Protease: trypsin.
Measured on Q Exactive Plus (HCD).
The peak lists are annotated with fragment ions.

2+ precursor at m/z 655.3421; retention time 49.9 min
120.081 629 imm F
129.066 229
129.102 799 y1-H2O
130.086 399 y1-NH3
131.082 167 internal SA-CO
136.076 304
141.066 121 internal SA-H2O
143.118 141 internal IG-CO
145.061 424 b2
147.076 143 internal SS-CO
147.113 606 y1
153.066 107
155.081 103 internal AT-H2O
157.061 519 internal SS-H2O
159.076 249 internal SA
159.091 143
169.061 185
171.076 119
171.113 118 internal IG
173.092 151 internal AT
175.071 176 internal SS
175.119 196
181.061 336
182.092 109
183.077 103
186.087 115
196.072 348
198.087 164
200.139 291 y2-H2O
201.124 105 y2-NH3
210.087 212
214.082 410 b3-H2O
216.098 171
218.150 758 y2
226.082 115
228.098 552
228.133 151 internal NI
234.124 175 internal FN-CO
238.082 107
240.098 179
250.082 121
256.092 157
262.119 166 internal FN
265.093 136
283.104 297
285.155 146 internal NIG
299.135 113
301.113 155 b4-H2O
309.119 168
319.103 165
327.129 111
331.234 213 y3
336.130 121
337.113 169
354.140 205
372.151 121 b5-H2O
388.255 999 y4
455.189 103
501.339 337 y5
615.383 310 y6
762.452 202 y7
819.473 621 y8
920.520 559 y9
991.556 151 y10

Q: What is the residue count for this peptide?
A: Number of residues: 14.

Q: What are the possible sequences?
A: GSSSATGFNIGLAK
Conf.: near certain, 99%

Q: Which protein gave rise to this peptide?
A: Rhamnogalacturonan lyase domain-containing protein (NIDE3308, D8PIA9, Nitrospira defluvii), residues 156 to 169.

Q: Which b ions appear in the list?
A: b2.